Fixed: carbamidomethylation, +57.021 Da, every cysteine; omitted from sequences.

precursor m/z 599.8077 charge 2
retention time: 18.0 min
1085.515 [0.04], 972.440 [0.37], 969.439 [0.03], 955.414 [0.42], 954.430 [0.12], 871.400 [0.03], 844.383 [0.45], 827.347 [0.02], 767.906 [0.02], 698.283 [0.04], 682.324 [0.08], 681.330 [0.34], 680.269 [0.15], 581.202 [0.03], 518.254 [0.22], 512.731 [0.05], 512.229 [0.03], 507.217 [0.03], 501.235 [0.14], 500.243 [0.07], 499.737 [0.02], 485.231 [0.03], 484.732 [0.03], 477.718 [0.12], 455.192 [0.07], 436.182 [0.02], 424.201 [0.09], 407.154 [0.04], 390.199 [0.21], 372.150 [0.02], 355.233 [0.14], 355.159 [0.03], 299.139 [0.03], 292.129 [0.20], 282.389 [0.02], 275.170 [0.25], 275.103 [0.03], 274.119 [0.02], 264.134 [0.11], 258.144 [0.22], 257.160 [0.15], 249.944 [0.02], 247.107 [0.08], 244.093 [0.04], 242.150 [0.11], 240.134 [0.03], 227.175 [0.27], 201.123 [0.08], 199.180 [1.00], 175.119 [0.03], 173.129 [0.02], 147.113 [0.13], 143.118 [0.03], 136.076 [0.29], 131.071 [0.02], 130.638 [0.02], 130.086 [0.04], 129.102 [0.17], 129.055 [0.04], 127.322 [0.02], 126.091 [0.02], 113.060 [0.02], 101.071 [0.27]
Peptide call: LIQYYQDQK - 0.99
Monoisotopic mass: 1197.6030 Da | Error: -1.8 ppm | Cleavages seen: 7 of 8 | Protein's organism: Homo sapiens | Measured neutral mass: 1197.601 Da | Order taken from the database: none
Peak labels: 101.071 [imm(Q)] | 129.102 [y1-H2O] | 130.086 [y1-NH3] | 136.076 [imm(Y)] | 147.113 [y1] | 199.180 [a2] | 227.175 [b2] | 242.150 [IQ internal] | 244.093 [QD internal] | 257.160 [y2-H2O] | 258.144 [y2-NH3] | 264.134 [QY-CO internal] | 275.170 [y2] | 292.129 [QY internal] | 355.233 [b3] | 372.150 [QDQ internal] | 390.199 [y3] | 407.154 [YQD internal] | 455.192 [QYY internal] | 477.718 [y7-H2O^2+] | 500.243 [y4-H2O] | 501.235 [y4-NH3] | 518.254 [y4] | 827.347 [y6-NH3] | 844.383 [y6] | 954.430 [y7-H2O] | 955.414 [y7-NH3] | 972.440 [y7] | 1085.515 [y8]

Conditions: The sample comes from Homo sapiens. The study compares the proteome of high density lipoprotein (HDL) particles from patients with chronic heart failure (NYHA class IIIb) with that from healthy controls, asking how HDL composition relates to its impaired vascular function. HDL from 5 controls and 5 patients was analysed by two-dimensional LC-MS/MS, with each sample split into 7 strong cation exchange salt-step fractions. Conditions of this sample: material: high density lipoprotein (HDL) particles; clinical group: healthy control; fraction: SCX salt step 10 mM; method: 2D SCX/RP LC-MS/MS, Q Exactive. MS2 fragmentation method: HCD.